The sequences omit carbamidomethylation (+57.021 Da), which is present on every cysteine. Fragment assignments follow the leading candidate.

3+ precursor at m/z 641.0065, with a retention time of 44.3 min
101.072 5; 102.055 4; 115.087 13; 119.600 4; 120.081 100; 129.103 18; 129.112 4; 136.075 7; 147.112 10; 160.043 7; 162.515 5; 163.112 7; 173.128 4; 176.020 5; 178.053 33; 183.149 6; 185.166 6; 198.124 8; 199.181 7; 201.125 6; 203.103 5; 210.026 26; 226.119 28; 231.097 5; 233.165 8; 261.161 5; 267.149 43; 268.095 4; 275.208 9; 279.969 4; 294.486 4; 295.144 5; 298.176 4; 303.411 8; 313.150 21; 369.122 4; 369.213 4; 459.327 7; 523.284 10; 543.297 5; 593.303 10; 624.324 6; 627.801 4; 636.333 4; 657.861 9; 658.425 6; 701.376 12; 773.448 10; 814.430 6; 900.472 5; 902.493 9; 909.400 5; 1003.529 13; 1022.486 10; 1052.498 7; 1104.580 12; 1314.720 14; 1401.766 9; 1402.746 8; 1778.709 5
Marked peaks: [(101.072, "immonium Q"), (102.055, "immonium E"), (120.081, "immonium F"), (129.103, "y1-H2O+"), (147.112, "y1+"), (198.124, "internal PQ-CO"), (203.103, "internal TT"), (226.119, "internal PQ"), (231.097, "internal TE"), (267.149, "a2+"), (275.208, "y2+"), (295.144, "b2+"), (298.176, "internal SPL"), (313.150, "internal PQS"), (459.327, "y4+"), (523.284, "internal PQSPL"), (657.861, "y12++"), (658.425, "y6+"), (701.376, "y13++"), (773.448, "y7+"), (900.472, "b8-H2O+"), (902.493, "y8+"), (1003.529, "y9+"), (1104.580, "y10+"), (1314.720, "y12+"), (1401.766, "y13+")]
Call: FFPQSPLTTEDAQAIKK (99%)
Theoretical neutral mass: 1919.9993 Da | Intensity explained: 60% | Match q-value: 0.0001 | Order not shown by the fragments: P3-Q4, P6-L7, A12-Q13, A14-I15

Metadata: Digestion: trypsin. Which instrument and fragmentation? Q Exactive and HCD.